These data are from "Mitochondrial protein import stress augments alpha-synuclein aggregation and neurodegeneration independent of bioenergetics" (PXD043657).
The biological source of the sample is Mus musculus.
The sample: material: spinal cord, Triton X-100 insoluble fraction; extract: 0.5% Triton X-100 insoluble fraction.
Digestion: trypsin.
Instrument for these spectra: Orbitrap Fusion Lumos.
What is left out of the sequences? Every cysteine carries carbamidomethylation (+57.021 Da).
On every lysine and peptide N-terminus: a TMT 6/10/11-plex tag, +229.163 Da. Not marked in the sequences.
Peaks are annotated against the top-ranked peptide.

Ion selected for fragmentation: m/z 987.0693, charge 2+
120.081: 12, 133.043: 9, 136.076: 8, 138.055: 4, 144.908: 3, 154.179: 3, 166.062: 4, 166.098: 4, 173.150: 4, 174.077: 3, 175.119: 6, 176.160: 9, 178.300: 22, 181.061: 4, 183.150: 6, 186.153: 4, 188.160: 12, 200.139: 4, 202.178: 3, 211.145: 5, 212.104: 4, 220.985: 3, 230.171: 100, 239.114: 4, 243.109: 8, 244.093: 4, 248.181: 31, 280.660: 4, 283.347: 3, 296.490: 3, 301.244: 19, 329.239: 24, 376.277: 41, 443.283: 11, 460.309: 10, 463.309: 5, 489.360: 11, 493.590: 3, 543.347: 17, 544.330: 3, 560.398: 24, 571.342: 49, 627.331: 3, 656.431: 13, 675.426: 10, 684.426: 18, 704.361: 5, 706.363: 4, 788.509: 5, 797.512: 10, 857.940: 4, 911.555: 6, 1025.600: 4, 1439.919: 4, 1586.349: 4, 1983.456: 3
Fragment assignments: 133.043 [imm C(cam)]; 230.171 [whole tag]; 243.109 [int(NQ)]; 301.244 [a1+]; 329.239 [b1+]; 376.277 [y1+]; 443.283 [b2+]; 489.360 [y2+]; 543.347 [a3+]; 560.398 [y3+]; 571.342 [b3+]; 656.431 [a4+]; 675.426 [y4+]; 684.426 [b4+]; 788.509 [y5+]; 797.512 [b5+]; 911.555 [b6+]; 1025.600 [b7+]
Putative peptide: VNQIINNCIDALK (0.99)
Calculated monoisotopic mass: 1972.1181 Da
Matched intensity: 63%
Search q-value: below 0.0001